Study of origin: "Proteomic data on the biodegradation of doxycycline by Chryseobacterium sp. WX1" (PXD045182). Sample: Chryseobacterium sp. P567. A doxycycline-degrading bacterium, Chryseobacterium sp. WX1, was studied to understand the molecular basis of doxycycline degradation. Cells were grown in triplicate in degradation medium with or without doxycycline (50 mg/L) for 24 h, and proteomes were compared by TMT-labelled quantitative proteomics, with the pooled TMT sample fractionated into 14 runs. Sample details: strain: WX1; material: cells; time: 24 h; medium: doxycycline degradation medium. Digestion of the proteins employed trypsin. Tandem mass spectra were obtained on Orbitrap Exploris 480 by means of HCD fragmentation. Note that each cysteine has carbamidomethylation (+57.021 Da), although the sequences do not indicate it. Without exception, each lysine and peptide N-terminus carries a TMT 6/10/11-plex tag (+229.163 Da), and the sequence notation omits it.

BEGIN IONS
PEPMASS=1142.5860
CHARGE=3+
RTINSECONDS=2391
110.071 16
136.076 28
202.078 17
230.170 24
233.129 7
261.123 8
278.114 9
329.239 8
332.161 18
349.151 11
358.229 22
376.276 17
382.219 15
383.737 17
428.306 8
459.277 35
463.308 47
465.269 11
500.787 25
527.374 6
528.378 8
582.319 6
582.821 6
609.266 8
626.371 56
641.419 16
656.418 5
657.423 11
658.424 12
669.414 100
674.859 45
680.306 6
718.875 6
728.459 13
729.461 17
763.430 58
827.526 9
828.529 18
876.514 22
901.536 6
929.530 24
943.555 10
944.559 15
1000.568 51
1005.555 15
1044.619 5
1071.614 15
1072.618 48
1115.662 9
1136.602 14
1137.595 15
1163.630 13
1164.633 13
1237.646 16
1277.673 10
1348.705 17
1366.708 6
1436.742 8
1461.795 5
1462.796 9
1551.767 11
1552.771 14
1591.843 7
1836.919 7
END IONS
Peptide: QTPLPYAYNALEGNIDAQTMEIHYSK - 99%
Modifications: only the fixed ones | Molecular formula: C148[13C]8H239N35[15N]2O47S | Cleavages seen: 19 of 25 | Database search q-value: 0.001 | Order not shown by the fragments: P3-L4, P5-Y6, E12-I15, A17-Q18
Ion assignments: H immonium (110.071); Y immonium (136.076); intact tag (230.170); internal PY-CO (233.129); internal PY (261.123); internal YN (278.114); internal PYA (332.161); internal AYN (349.151); b(1) (358.229); y(1) (376.276); y(4)^2 (382.219); b(2) (459.277); y(2) (463.308); internal PYAYN (609.266); y(3) (626.371); a(4) (641.419); b(4) (669.414); internal PYAYNA (680.306); y(10)^2 (718.875); y(4) (763.430); y(5) (876.514); a(6) (901.536); b(6) (929.530); b(7) (1000.568); y(6) (1005.555); y(7) (1136.602); b(8) (1163.630); b(8) M+1 (1164.633); y(8) (1237.646); b(9) (1277.673); b(10) (1348.705); y(10) (1436.742); b(11) (1461.795); b(11) M+1 (1462.796); y(11) (1551.767); y(11) M+1 (1552.771)